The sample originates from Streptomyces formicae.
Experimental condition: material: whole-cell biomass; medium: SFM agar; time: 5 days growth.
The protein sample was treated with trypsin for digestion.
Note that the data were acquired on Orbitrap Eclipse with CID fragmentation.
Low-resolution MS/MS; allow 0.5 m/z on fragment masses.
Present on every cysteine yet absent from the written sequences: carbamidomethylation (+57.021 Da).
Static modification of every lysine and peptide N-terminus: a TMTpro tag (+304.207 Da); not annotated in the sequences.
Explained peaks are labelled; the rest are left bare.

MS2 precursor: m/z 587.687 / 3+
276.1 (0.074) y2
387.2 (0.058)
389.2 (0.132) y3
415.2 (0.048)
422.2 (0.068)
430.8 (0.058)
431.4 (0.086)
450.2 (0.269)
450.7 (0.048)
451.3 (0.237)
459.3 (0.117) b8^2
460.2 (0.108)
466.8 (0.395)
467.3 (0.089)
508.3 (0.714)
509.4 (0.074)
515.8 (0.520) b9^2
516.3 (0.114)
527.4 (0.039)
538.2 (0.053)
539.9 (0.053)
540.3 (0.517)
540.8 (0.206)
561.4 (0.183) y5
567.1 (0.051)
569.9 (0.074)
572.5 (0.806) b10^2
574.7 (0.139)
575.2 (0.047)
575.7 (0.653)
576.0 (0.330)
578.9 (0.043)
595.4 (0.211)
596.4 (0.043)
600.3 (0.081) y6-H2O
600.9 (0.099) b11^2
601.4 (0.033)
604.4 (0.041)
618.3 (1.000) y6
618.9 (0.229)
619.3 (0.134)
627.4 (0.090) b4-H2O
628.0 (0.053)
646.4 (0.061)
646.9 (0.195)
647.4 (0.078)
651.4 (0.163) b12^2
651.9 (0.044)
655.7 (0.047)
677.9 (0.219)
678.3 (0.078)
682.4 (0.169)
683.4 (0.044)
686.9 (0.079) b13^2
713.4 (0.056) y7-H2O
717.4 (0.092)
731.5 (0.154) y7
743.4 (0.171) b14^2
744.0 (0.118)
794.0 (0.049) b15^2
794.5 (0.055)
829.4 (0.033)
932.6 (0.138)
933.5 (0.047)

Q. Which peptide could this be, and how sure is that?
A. VAVAGASGLIGTALTR (prob. 99%)